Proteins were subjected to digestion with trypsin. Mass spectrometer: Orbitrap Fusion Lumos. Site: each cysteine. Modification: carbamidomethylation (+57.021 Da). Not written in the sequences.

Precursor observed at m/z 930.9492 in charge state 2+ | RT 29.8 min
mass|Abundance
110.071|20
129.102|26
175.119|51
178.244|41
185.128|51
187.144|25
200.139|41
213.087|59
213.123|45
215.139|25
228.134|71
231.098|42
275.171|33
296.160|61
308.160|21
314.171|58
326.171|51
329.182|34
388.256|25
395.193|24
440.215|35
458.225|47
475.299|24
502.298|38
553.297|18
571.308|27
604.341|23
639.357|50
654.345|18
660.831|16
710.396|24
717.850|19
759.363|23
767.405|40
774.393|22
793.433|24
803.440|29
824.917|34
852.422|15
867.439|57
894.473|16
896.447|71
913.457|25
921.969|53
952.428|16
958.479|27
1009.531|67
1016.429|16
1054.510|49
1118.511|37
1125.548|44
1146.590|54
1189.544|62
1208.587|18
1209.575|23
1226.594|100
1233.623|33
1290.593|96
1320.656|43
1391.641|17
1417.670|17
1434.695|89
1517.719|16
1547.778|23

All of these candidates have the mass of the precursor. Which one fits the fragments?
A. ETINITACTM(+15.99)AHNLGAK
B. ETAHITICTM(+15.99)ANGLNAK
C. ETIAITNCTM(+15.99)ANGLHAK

A, peptide ETINITACTM(+15.99)AHNLGAK.

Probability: 0.99
Peaks accounted for:
  275.17 y3
  388.26 y4
  502.30 y5
  639.36 y6
  710.40 y7
  958.48 y9
  1118.51 y10
  1189.54 y11
  1290.59 y12
  1517.72 y14
  759.36 y14++
  231.10 b2
  458.23 b4
  571.31 b5
  129.10 y1-H2O
  200.14 y2-H2O
  793.43 y8-CH4SO
  1054.51 y10-CH4SO
  1125.55 y11-CH4SO
  1226.59 y12-CH4SO
  213.09 b2-H2O
  326.17 b3-H2O
  440.22 b4-H2O
  553.30 b5-H2O
  654.35 b6-H2O
  329.18 internal-TIN
  110.07 immonium H